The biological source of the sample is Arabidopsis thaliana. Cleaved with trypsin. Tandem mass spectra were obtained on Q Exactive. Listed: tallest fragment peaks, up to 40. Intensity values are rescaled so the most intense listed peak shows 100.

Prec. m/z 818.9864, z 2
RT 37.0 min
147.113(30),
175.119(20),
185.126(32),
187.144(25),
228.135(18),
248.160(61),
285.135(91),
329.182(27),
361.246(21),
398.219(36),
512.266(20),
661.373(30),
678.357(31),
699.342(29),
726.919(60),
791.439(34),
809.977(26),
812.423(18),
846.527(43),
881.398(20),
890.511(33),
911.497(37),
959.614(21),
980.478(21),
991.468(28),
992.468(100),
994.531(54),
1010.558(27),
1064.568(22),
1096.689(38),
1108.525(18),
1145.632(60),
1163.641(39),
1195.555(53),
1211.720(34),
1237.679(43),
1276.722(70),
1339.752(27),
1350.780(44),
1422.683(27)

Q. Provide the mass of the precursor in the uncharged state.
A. Neutral mass: 1635.958 Da; formula: (m/z − 1.00728) × 2.

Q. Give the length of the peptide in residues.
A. Length: 15 residues.

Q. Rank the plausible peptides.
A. ALIQDHIVSSVLLTK (prob. 0.99)

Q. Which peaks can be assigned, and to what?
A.
b12+ 1276.722
y2+ 248.160
y13++ 726.919
b11-H2O+ 1145.632
y8+ 846.527
b11+ 1163.641
y10+ 1096.689
y11+ 1211.720
b7+ 791.439
b8+ 890.511
b2+ 185.126
b6+ 678.357
y12-H2O++ 661.373
y1+ 147.113
y12+ 1339.752
precursor-H2O++ 809.977
b10+ 1064.568
y9+ 959.614
y3+ 361.246